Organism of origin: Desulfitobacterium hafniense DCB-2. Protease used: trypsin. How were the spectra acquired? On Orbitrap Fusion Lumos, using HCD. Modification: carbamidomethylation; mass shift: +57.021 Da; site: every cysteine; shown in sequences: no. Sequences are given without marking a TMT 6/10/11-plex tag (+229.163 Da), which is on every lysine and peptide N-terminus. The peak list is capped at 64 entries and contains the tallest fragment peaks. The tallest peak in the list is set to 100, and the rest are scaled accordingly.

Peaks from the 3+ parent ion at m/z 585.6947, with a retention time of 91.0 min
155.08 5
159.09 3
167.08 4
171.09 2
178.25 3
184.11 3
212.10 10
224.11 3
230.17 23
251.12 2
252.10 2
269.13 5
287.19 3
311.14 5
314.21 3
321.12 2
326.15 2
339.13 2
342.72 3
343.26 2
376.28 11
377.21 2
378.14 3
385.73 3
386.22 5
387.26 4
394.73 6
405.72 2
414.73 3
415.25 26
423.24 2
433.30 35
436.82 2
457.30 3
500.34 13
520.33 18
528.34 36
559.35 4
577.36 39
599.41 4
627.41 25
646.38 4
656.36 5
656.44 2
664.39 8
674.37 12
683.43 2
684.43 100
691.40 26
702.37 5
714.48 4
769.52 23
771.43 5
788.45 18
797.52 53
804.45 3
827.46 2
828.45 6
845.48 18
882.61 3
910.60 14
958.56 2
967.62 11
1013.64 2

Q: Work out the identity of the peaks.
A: 376.28 is y1 +K; 433.30 is y2 +G; 520.33 is y3 +S; 577.36 is y4 +G; 691.40 is y5 +N; 788.45 is y6 +P; 394.73 is y6^2+; 845.48 is y7 +G; 423.24 is y7^2+; 958.56 is y8 +L; 287.19 is b1 +G; 415.25 is b2 +Q; 528.34 is b3 +I; 627.41 is b4 +V; 684.43 is b5 +G; 797.52 is b6 +L; 910.60 is b7 +L; 967.62 is b8 +G; 559.35 is y4-H2O; 674.37 is y5-NH3; 771.43 is y6-NH3; 385.73 is y6-H2O^2+; 386.22 is y6-NH3^2+; 827.46 is y7-H2O; 828.45 is y7-NH3; 414.73 is y7-NH3^2+; 387.26 is a2; 500.34 is a3; 599.41 is a4; 656.44 is a5; 769.52 is a6; 882.61 is a7; 155.08 is int. GP; 184.11 is int. PN-CO; 212.10 is int. PN; 269.13 is int. GPN; 326.15 is int. GPNG; 230.17 is tag ion

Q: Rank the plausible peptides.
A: GQIVGLLGPNGSGK
Reliability: 0.99
Could also be: n/a

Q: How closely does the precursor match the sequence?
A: Calculated m/z 585.6891 implies an error of +9.5 ppm.